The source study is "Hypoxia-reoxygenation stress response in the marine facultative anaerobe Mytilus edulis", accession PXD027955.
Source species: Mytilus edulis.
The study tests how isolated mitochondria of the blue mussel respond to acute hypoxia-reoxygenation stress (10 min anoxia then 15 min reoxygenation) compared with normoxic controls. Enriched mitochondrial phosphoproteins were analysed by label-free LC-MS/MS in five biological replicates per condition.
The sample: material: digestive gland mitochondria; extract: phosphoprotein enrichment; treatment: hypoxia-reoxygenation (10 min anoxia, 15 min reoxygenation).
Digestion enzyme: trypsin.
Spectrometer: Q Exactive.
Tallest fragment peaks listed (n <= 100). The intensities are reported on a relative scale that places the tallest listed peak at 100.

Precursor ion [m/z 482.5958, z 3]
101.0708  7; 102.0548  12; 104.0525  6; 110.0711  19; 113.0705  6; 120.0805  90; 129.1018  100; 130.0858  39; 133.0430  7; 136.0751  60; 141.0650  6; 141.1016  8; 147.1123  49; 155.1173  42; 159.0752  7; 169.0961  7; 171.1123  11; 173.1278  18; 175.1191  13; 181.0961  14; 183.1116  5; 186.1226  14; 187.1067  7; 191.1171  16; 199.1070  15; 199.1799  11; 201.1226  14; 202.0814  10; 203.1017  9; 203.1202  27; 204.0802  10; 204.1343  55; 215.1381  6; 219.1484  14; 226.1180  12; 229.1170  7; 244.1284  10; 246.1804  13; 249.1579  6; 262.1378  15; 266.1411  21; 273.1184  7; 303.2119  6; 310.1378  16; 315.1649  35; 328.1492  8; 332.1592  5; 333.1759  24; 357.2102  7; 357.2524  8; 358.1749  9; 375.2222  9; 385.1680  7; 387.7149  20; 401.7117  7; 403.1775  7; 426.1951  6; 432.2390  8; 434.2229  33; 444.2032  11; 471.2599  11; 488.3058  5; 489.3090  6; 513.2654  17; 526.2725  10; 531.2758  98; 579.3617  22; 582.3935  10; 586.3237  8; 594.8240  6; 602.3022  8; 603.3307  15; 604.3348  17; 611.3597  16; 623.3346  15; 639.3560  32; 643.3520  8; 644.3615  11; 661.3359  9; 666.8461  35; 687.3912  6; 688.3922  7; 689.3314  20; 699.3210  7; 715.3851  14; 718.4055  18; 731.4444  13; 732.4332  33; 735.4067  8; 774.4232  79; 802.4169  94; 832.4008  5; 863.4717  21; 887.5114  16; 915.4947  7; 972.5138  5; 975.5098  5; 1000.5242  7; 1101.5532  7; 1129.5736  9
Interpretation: LSNRPAYLPTEGK (99%)
Modifications: none | Formula: C64H104N18O20 | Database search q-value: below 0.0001 | Species: Mytilus edulis | Measured neutral mass: 1444.766 Da
Peaks accounted for: {"imm(E)": 102.0548, "y1-H2O+": 129.1018, "y1-NH3+": 130.0858, "imm(Y)": 136.0751, "y1+": 147.1123, "a2+": 173.1278, "b2-H2O+": 183.1116, "y2-H2O+": 186.1226, "y2-NH3+": 187.1067, "b2+": 201.1226, "y2+": 204.1343, "y5++": 266.1411, "internal PTE-H2O": 310.1378, "b3+": 315.1649, "internal PTE": 328.1492, "internal PAY": 332.1592, "y3+": 333.1759, "internal PTEG": 385.1680, "b7++": 401.7117, "y4+": 434.2229, "y5-H2O+": 513.2654, "y5+": 531.2758, "a6+": 611.3597, "y11++": 623.3346, "b6+": 639.3560, "y6+": 644.3615, "y12++": 666.8461, "a7+": 774.4232, "b7+": 802.4169, "a8+": 887.5114, "b8+": 915.4947, "y9+": 975.5098}